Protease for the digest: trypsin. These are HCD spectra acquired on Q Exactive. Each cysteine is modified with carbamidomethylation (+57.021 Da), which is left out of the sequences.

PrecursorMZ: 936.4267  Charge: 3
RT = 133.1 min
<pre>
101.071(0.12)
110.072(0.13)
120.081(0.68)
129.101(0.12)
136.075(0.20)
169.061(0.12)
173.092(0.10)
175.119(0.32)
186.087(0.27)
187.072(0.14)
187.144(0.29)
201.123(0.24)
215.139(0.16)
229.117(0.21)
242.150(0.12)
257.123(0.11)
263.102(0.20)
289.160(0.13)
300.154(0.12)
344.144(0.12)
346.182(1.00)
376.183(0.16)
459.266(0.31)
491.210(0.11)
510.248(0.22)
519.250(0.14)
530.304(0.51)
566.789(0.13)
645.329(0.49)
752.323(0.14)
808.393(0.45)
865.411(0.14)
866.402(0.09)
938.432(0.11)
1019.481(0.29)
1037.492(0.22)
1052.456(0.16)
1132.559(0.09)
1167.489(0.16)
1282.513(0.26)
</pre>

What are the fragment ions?
- 175.119: y1
- 289.160: y2
- 346.182: y3
- 459.266: y4
- 530.304: y5
- 645.329: y6
- 808.393: y7
- 1052.456: y9
- 1167.489: y10
- 1282.513: y11
- 186.087: b2
- 257.123: b3
- 752.323: b7
- 865.411: b8
- 1037.492: b10
- 519.250: b10^2+
- 169.061: b2-17
- 1019.481: b10-18
- 510.248: b10-18^2+
- 1132.559: b11-18
- 566.789: b11-18^2+
- 173.092: int(AT)
- 187.072: int(DA)
- 187.144: int(TI-28)
- 201.123: int(DL-28)
- 215.139: int(TI)
- 229.117: int(DL)
- 242.150: int(ALG)
- 263.102: int(FD)
- 300.154: int(DAL)
- 344.144: int(DLD)
- 376.183: int(IFD)
- 491.210: int(FDLD)
- 101.071: Imm-Q
- 110.072: Imm-H
- 120.081: Imm-F
- 136.075: Imm-Y

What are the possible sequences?
GQATQHELATIFDLDDDEYDALGNR, probability 99%

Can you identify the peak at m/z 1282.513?
Ion y11 is the peak at m/z 1282.513: the last 11 residues (DDDEYDALGNR), charge 1+.

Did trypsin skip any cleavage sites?
No.